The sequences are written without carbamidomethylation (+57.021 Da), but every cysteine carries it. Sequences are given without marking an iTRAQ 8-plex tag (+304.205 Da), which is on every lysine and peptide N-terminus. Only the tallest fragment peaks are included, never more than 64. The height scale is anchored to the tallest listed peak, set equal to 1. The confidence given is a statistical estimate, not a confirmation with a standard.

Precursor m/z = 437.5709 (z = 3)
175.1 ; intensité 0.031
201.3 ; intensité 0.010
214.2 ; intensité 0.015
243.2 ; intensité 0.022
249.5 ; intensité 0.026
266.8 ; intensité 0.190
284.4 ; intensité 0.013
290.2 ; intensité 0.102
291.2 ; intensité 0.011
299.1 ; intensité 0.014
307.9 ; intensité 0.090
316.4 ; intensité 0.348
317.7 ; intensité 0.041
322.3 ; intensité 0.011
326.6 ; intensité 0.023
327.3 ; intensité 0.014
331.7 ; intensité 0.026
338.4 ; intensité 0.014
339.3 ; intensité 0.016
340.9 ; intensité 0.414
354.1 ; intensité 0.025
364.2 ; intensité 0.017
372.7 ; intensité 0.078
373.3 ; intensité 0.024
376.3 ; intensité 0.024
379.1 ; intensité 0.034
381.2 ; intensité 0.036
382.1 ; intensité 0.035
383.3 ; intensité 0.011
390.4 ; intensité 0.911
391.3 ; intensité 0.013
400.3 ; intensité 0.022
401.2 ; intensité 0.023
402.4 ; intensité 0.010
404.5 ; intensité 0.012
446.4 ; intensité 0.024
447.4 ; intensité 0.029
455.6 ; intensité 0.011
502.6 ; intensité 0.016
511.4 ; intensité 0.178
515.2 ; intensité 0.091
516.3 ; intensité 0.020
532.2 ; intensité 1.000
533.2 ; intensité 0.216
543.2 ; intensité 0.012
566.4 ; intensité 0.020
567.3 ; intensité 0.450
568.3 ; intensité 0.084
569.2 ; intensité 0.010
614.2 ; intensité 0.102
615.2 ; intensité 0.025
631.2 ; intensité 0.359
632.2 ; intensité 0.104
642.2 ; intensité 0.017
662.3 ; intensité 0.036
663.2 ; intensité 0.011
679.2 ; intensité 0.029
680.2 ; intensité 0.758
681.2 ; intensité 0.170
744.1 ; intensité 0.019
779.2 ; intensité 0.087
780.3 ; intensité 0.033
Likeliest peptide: DFLVNQDR
Reliability: high, 99%
Mods: only the fixed ones
Molecular formula: C50[13C]7H91N16[15N]O18
Monoisotopic mass: 1309.6933 Da
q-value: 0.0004
Observed mass: 1309.691 Da
Assignments: 175.1 y(1)+; 266.8 y(4)++; 290.2 y(2)+; 316.4 y(5)++; 340.9 b(3)++; 372.7 y(6)++; 381.2 b(4)-H2O++; 390.4 b(4)++; 446.4 y(7)++; 447.4 b(5)++; 511.4 b(6)++; 515.2 y(4)-NH3+; 516.3 y(4)-NH3+ M+1; 532.2 y(4)+; 533.2 y(4)+ M+1; 567.3 b(2)+; 568.3 b(2)+ M+1; 614.2 y(5)-NH3+; 615.2 y(5)-NH3+ M+1; 631.2 y(5)+; 632.2 y(5)+ M+1; 662.3 b(3)-H2O+; 663.2 b(3)-H2O+ M+1; 680.2 b(3)+; 681.2 b(3)+ M+1; 779.2 b(4)+; 780.3 b(4)+ M+1

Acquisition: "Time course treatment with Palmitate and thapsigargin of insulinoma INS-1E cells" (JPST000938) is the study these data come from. Organism of origin: Rattus rattus. Conditions of this sample: material: INS-1E insulinoma cells; strain: INS-1E. enzyme=trypsin. Run on LTQ Orbitrap Velos, fragmented with CID. Fragments were measured at unit resolution, so match them within 0.5 m/z.